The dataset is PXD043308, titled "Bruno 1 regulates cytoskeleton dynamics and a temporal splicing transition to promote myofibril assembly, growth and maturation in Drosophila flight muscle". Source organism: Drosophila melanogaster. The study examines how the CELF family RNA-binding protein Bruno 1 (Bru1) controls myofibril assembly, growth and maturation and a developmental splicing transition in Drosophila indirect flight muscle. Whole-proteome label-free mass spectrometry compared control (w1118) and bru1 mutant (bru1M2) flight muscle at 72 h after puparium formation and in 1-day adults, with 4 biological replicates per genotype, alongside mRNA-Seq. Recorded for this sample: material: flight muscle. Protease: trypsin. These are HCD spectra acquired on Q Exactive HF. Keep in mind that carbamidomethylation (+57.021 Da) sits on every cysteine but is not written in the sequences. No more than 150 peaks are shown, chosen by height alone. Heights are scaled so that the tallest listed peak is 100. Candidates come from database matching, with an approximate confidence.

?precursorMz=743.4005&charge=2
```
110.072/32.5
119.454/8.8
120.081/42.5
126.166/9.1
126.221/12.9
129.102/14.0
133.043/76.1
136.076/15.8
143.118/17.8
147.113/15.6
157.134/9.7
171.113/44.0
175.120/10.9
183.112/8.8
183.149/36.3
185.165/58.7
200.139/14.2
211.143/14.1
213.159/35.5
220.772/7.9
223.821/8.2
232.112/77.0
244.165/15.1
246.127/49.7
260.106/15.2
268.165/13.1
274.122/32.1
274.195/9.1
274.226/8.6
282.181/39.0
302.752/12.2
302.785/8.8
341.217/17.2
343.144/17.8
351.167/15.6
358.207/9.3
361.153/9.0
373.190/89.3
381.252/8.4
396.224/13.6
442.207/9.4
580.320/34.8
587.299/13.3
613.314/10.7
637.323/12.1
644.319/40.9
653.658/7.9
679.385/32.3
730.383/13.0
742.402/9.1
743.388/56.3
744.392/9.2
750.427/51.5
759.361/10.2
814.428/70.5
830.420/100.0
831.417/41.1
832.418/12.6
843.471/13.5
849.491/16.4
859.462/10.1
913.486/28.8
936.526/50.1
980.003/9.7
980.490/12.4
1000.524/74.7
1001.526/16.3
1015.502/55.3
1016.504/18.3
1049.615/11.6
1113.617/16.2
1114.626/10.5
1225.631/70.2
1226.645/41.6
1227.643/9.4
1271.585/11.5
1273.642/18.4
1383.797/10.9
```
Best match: VLCLSVAVGHVGM[+15.9949]K
Confidence: near certain
Could also be: none
PTMs: oxidation on M13
Formula: C64H112N18O18S2
Precursor mass error: +1.4 ppm
Share of listed intensity explained: 43%
Backbone bonds with an ion: 9 of 13
Protein's organism: Drosophila melanogaster
Order taken from the database: V1-L2, A7-V8, H10-V11, G12-M13
Labelled peaks:
| m/z | ion |
|---|---|
| 110.07 | imm(H) |
| 129.10 | y1-H2O |
| 133.04 | imm(C(cam)) |
| 147.11 | y1 |
| 185.17 | a2 |
| 213.16 | b2 |
| 343.14 | internal-CLS-H2O |
| 351.17 | y3 |
| 361.15 | internal-CLS |
| 373.19 | b3 |
| 580.32 | y6-CH4SO |
| 587.30 | y5 |
| 637.32 | y12^2+ |
| 644.32 | y6 |
| 679.39 | y7-CH4SO |
| 750.43 | y8-CH4SO |
| 814.43 | y8 |
| 849.49 | y9-CH4SO |
| 913.49 | y9 |
| 936.53 | y10-CH4SO |
| 1000.52 | y10 |
| 1001.53 | y10 M+1 |
| 1049.62 | y11-CH4SO |
| 1113.62 | y11 |
| 1114.63 | y11 M+1 |
| 1273.64 | y12 |